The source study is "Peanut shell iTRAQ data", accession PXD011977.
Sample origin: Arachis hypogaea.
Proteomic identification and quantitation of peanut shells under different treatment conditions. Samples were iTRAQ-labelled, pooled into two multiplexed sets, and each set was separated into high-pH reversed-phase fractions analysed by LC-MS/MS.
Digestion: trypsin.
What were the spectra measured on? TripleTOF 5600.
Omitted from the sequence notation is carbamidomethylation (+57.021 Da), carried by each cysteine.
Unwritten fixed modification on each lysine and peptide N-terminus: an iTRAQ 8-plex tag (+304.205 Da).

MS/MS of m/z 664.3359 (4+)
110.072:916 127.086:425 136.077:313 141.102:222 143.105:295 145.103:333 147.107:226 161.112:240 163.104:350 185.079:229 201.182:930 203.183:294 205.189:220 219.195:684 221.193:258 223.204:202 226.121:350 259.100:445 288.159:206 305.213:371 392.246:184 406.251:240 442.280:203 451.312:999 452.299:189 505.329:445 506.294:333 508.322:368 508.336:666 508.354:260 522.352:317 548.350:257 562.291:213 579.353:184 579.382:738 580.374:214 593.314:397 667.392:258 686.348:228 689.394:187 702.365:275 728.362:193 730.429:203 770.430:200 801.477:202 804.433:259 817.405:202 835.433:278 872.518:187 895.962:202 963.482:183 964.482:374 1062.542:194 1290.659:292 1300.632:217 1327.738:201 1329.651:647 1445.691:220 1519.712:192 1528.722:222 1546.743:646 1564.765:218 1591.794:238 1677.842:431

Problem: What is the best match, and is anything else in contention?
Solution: SNSLEEVDSVVEEEHSEK
Confidence: almost certain, 99%
Also possible: none found

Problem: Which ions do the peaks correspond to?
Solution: 451.312 = y1, 110.072 = imm(H), 593.314 = b3, 964.482 = b6, 305.213 = whole tag, 506.294 = b2, 1290.659 = y8, 835.433 = b5, 804.433 = y4, 667.392 = y3, 1591.794 = y11, 686.348 = y9-H2O++, 1445.691 = b11-H2O, 580.374 = y2, 817.405 = b5-H2O, 1062.542 = y6, 689.394 = b4-NH3, 392.246 = b1

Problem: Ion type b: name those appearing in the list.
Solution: b1, b2, b3, b5 and b6.